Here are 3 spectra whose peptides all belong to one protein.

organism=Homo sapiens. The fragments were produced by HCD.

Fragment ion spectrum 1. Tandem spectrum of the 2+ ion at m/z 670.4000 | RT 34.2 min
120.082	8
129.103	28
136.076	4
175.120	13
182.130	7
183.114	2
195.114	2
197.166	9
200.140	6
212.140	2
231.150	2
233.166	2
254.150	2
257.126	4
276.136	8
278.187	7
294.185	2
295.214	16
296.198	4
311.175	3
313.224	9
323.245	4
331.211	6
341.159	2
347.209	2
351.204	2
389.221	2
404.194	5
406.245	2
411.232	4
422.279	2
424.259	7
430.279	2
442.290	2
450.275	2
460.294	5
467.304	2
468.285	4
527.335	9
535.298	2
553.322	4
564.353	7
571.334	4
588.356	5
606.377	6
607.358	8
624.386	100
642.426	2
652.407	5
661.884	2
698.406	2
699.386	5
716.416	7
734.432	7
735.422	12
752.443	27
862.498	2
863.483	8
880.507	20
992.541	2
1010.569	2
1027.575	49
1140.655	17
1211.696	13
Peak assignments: 175.120 y1 +R; 331.211 y3 +GV; 430.279 y4 +V; 527.335 y5 +P; 624.386 y6 +P; 752.443 y7 +Q; 880.507 y8 +Q; 1027.575 y9 +F; 1140.655 y10 +I; 1211.696 y11 +A; 200.140 b2 +KA; 313.224 b3 +I; 460.294 b4 +F; 588.356 b5 +Q; 716.416 b6 +Q; 607.358 y6-NH3; 735.422 y7-NH3; 863.483 y8-NH3; 182.130 b2-H2O; 183.114 b2-NH3; 295.214 b3-H2O; 296.198 b3-NH3; 442.290 b4-H2O; 571.334 b5-NH3; 698.406 b6-H2O; 699.386 b6-NH3; 661.884 precursor-NH3²⁺; 195.114 internal PP; 254.150 internal PVG; 257.126 internal QQ; 276.136 internal FQ; 294.185 internal PPV; 351.204 internal PPVG; 389.221 internal IFQ; 404.194 internal FQQ; 450.275 internal PPVGV; 120.082 immonium F
Candidates, best first:
  KAIFQQPPVGVR (high, 99%)

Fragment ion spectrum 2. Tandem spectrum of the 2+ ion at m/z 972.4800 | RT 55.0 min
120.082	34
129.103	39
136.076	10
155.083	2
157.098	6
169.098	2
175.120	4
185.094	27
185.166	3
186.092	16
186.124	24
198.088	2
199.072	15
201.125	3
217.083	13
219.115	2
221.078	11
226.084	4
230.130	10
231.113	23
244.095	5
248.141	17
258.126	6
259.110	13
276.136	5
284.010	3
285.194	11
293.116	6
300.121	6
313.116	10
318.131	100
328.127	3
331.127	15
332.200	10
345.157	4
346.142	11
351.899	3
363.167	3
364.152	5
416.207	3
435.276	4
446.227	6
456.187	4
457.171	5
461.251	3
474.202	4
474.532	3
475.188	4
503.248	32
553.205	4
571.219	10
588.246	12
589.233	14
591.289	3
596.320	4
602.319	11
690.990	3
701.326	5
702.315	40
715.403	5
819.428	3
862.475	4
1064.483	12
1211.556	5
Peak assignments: 221.078 y2 +SD; 318.131 y3 +P; 446.227 y4 +K; 503.248 y5 +G; 602.319 y6 +V; 715.403 y7 +L; 862.475 y8 +F; 276.136 b2 +QF; 363.167 b3 +S; 300.121 y3-H2O; 258.126 b2-H2O; 259.110 b2-NH3; 345.157 b3-H2O; 346.142 b3-NH3; 474.202 b4-H2O; 475.188 b4-NH3; 588.246 b5-H2O; 589.233 b5-NH3; 701.326 b6-H2O; 702.315 b6-NH3; 1064.483 b9-H2O; 248.141 a2; 129.103 internal VG-CO; 157.098 internal VG; 185.094 internal PS; 186.124 internal GK; 199.072 internal SE-H2O; 217.083 internal SE; 219.115 internal AF; 226.084 internal EN-H2O; 244.095 internal EN; 285.194 internal VGK; 293.116 internal YE; 313.116 internal SEN-H2O; 331.127 internal SEN; 332.200 internal AFL; 364.152 internal FSE; 120.082 immonium F; 136.076 immonium Y
Candidates, best first:
  QFSENIYEAFLVGKPSD (high, 99%)

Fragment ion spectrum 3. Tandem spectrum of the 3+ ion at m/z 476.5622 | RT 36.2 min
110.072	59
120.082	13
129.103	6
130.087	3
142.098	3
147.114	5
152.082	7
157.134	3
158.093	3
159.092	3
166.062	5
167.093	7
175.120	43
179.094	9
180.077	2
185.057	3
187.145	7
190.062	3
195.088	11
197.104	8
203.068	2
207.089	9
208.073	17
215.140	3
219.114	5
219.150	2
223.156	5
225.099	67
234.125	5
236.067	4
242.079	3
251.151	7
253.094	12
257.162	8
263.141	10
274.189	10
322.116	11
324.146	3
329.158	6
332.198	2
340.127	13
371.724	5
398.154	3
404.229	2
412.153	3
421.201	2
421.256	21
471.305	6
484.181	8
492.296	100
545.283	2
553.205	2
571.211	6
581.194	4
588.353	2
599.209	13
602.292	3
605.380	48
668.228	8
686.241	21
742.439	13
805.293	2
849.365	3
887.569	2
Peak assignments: 175.120 y1 +R; 274.189 y2 +V; 421.256 y3 +F; 492.296 y4 +A; 605.380 y5 +L; 742.439 y6 +H; 371.724 y6²⁺; 602.292 y11²⁺; 225.099 b2 +SH; 340.127 b3 +D; 484.181 b5 +SG; 571.211 b6 +S; 686.241 b7 +D; 412.153 b8²⁺ +H; 158.093 y1-NH3; 257.162 y2-NH3; 404.229 y3-NH3; 588.353 y5-NH3; 207.089 b2-H2O; 322.116 b3-H2O; 553.205 b6-H2O; 668.228 b7-H2O; 805.293 b8-H2O; 197.104 a2; 185.057 internal DS-H2O; 203.068 internal DS; 219.114 internal AF; 223.156 internal HL-CO; 251.151 internal HL; 253.094 internal HD; 332.198 internal LAF; 110.072 immonium H; 120.082 immonium F
Candidates, best first:
  SHDSGSDHLAFVR (high, 99%)

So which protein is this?
ATP-dependent RNA helicase DHX30 (DHX30, Q7L2E3).

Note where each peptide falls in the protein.
KAIFQQPPVGVR (714-725), SHDSGSDHLAFVR (929-941), QFSENIYEAFLVGKPSD (981-997).

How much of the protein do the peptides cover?
42/1194 residues (4%).